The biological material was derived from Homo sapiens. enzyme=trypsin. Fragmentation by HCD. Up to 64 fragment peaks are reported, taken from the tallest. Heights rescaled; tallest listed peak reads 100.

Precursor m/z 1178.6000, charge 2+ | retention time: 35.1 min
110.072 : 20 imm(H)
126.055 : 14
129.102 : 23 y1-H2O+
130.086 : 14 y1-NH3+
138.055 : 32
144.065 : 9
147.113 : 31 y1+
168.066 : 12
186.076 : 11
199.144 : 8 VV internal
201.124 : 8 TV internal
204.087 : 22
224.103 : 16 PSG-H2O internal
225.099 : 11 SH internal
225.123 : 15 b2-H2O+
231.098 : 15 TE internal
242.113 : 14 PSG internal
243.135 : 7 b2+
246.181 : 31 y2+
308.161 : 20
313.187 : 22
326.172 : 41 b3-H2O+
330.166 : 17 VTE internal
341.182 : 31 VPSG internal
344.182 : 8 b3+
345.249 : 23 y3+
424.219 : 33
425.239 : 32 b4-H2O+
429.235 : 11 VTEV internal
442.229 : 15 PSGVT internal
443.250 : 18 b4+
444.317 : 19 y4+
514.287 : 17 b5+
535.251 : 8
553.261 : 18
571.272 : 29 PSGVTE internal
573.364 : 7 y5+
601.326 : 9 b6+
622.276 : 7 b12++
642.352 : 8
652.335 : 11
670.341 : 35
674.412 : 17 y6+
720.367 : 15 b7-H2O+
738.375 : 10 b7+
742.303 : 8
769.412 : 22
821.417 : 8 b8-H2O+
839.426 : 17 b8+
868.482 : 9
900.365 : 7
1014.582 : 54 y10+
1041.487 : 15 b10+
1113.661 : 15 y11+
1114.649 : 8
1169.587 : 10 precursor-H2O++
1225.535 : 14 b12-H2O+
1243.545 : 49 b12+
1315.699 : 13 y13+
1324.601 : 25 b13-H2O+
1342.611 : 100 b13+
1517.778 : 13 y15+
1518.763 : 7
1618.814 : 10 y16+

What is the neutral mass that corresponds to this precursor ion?
2355.185 Da, obtained as 2 × (m/z − 1.00728).

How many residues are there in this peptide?
The peptide has 23 residues.

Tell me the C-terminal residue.
Lysine (K).

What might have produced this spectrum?
[Acetyl]-VTTVASHTSDSDVPSGVTEVVVK
ID confidence: 99%

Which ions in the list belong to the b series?
b2, b3, b4, b5, b6, b7, b8, b10, b12 and b13.